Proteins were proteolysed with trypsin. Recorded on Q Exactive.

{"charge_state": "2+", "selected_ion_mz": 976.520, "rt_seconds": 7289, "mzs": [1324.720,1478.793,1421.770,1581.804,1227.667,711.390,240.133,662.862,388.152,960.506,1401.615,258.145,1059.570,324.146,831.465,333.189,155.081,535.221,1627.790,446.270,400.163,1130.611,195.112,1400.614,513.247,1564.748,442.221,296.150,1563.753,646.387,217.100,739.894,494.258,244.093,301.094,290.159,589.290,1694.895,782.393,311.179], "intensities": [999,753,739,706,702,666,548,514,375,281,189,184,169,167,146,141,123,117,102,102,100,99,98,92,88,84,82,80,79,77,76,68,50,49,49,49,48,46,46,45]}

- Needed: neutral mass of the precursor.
  1951.025 Da, the result of (m/z minus 1.00728) times 2.

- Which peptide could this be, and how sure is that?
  {"TVLC[Carbamidomethyl]GPPPAVENASLIGTR": "99%"}

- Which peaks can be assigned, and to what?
  155.081 int GP, 195.112 int PP, 244.093 int EN, 333.189 y3, 446.270 y4, 494.258 int PPAVE, 513.247 b5-H2O, 646.387 y6, 662.862 y13 2+, 711.390 y14 2+, 739.894 y15 2+, 831.465 y8, 960.506 y9, 1059.570 y10, 1130.611 y11, 1227.667 y12, 1324.720 y13, 1421.770 y14, 1478.793 y15

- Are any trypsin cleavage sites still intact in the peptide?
  It has none.